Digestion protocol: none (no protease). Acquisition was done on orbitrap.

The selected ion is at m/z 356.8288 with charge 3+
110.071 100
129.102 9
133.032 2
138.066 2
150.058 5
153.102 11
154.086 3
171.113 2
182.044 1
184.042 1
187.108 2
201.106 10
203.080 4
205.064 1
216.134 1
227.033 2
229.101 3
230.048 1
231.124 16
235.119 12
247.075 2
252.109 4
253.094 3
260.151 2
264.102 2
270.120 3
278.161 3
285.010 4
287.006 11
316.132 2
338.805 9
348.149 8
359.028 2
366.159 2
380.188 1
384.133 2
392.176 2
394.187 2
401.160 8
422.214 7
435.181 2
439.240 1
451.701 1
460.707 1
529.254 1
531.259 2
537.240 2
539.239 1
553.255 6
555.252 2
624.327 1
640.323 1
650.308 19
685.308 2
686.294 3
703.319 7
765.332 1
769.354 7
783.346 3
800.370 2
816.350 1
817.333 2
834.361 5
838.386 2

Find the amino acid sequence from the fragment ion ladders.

The precursor at m/z 356.8288, charge 3+, has a neutral mass of 1067.465 Da.

Starting from water plus a proton (19.018), the y series reads from the C-terminus:
y1 150.058: +131.040 = M
y2 264.102: +114.044 = N
y3 401.160: +137.058 = H
y4 529.254: +128.094 = K
y6 703.319: +174.065 = maybe A + C, or S + S; order not shown
y7 834.361: +131.042 = M
Final y -> MH+: 234.11 = maybe A + Y, or F + S, or H + P; order not shown

From a start of one proton (1.007), the b ions read from the N-terminal end:
b2 235.119: +234.112 = maybe A + Y, or F + S, or H + P; order not shown
b3 366.159: +131.040 = M

From these steps alone: [gap 234.112]M[gap 174.065]KHNM.

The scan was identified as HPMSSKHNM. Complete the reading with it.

234.112 Da is HP, whose residues add up to 234.112.
174.065 Da is SS, whose residues add up to 174.064.
Peptide mass: 1067.464 Da (calculated).

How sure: 0.99
Marked peaks: 110.07 = H immonium; 150.06 = y1; 201.11 = int PM-CO; 216.13 = int SK; 229.10 = int PM; 235.12 = b2; 247.08 = y2-NH3; 252.11 = int HN; 264.10 = y2; 316.13 = int PMS; 348.15 = b3-H2O; 366.16 = b3; 384.13 = y3-NH3; 394.19 = b7-H2O²⁺; 401.16 = y3; 435.18 = b4-H2O; 451.70 = b8-NH3²⁺; 529.25 = y4; 531.26 = int PMSSK; 650.31 = b6-H2O; 685.31 = y6-H2O; 686.29 = y6-NH3; 703.32 = y6; 816.35 = y7-H2O; 817.33 = y7-NH3; 834.36 = y7